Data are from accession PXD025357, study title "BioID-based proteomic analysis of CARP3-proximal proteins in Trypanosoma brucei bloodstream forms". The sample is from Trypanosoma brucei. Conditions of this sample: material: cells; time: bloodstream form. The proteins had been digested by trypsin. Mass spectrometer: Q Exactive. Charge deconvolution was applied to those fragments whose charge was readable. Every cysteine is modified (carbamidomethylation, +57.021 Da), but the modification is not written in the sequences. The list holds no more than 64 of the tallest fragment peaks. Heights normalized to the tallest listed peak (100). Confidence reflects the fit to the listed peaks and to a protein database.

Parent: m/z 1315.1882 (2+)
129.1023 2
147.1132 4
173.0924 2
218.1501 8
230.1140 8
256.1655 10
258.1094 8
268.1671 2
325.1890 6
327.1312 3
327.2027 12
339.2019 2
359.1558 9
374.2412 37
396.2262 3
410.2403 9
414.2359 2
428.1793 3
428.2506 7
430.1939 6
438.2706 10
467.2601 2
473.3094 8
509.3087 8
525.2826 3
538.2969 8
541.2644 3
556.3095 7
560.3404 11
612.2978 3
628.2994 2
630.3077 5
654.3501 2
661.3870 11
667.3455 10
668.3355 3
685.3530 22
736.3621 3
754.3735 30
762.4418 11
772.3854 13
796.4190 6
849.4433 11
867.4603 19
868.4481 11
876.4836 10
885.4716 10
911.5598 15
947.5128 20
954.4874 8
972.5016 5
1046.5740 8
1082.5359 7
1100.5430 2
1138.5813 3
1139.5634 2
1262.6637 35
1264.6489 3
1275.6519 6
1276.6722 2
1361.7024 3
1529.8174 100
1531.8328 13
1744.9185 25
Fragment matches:
129.1023	y1-H2O
147.1132	y1
173.0924	AT internal
218.1501	y2
230.1140	TQ internal
256.1655	b3
258.1094	QE internal
268.1671	PAV internal
327.2027	b4
359.1558	TQE internal
374.2412	y4
396.2262	QPAV internal
410.2403	b5-H2O
414.2359	LATQ internal
428.2506	b5
430.1939	ATQE internal
473.3094	y5
538.2969	b6-H2O
556.3095	b6
560.3404	y6
661.3870	y7
667.3455	b7-H2O
685.3530	b7
754.3735	b8-H2O
762.4418	y8
772.3854	b8
867.4603	b9-H2O
868.4481	b9-NH3
876.4836	y9
885.4716	b9
947.5128	y10
954.4874	b10-H2O
972.5016	b10
1046.5740	y11
1262.6637	y13
1529.8174	y16
1744.9185	y18
First choice: AALATQESISQPAVSEVANTTSVGVAK - 99%
PTMs: none; Elemental formula: C111H189N31O42; Error: +0.5 ppm; Explained intensity: 80%; Bonds covered: 20 of 26; Source protein: Flagellar attachment zone protein 1 conserved domain-containing protein (1F7.250, Q586D0); Species: Trypanosoma brucei; Measured neutral mass: 2628.362 Da; Residues the ladder does not order: A1-L3, P12-V14, S15-E16, G24-V25